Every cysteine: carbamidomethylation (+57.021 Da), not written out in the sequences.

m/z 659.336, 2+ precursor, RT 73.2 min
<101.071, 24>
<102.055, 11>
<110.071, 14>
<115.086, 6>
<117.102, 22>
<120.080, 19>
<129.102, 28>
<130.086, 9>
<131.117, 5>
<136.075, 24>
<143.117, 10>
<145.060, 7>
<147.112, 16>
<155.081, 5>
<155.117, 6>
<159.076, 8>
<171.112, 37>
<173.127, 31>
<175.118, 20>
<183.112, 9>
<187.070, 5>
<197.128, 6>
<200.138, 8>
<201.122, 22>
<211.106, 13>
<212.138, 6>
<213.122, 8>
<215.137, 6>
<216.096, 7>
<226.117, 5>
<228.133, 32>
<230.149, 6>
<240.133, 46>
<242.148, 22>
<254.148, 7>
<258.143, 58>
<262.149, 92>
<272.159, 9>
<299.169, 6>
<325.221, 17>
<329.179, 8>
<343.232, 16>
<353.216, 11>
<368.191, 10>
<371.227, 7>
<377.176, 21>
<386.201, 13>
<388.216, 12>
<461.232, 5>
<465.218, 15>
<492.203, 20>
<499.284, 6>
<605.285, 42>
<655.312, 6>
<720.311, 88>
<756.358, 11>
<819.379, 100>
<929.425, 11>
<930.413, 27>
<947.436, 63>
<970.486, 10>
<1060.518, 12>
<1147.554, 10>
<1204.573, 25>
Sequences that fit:
  IGSLQVDIDDSR - 0.99
Mods: none; Monoisotopic mass: 1316.6572 Da; Explained intensity: 74%; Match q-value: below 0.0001; Protein: Homer scaffold protein 2 (HOMER2, A0A671Y710); Organism: Sparus aurata; Neutral mass: 1316.657 Da; Stretches of unproven order: none
Peak annotations: immonium Q (101.071); a2 (143.117); internal GS (145.060); b2 (171.112); internal SL-CO (173.127); y1 (175.118); internal SL-H2O (183.112); internal QV-CO (200.138); internal SL (201.122); internal QV (228.133); a3 (230.149); b3-H2O (240.133); internal LQ (242.148); b3 (258.143); y2 (262.149); internal SLQ (329.179); a4 (343.232); b4-H2O (353.216); b4 (371.227); y3 (377.176); internal GSLQ (386.201); y8-H2O^2 (465.218); y4 (492.203); b5 (499.284); y5 (605.285); y6 (720.311); y7 (819.379); y8-H2O (929.425); y8-NH3 (930.413); y8 (947.436); y9 (1060.518); y10 (1147.554); y11 (1204.573)

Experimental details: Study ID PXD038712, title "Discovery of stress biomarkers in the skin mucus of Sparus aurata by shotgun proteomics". Material from Sparus aurata was analysed. Recorded for this sample: material: skin mucus; treatment: hypoxia. The protease here was trypsin. Spectra from Q Exactive.